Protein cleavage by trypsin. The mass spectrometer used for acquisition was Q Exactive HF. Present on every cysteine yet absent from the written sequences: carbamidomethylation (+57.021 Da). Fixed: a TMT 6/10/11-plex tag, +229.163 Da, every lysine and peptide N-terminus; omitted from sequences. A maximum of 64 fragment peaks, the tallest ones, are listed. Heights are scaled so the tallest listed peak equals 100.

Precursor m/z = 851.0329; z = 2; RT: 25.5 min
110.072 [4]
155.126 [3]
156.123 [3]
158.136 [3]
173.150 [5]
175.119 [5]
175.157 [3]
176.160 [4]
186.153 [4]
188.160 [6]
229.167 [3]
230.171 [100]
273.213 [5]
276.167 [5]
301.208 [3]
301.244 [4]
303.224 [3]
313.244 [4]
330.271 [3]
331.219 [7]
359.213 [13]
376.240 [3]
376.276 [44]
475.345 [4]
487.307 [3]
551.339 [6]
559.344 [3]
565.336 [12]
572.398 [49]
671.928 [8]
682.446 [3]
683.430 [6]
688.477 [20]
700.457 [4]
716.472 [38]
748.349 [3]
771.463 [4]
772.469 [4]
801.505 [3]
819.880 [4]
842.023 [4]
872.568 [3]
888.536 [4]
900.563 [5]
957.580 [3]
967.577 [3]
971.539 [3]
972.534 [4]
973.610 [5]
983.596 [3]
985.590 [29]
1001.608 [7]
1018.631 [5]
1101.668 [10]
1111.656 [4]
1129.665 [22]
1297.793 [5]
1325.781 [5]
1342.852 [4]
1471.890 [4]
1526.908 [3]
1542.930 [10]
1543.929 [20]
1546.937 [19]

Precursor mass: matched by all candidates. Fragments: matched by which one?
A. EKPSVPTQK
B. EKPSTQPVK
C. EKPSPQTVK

B
How many b and y ions does each candidate match? 10 for A, 16 for B and 11 for C.

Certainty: 0.99
Ions assigned:
cleaved tag: 230.171
a1: 331.219
b1: 359.213
y1: 376.276
y2: 475.345
b6++: 565.336
y3: 572.398
y8++: 671.928
y4-H2O: 682.446
y4-NH3: 683.430
a2: 688.477
y4: 700.457
b2: 716.472
y5: 801.505
p-H2O++: 842.023
a4: 872.568
y6: 888.536
b4: 900.563
y7-H2O: 967.577
a5: 973.610
b5-H2O: 983.596
y7: 985.590
b5: 1001.608
a6: 1101.668
b6-H2O: 1111.656
b6: 1129.665
a8: 1297.793
b8: 1325.781
y8: 1342.852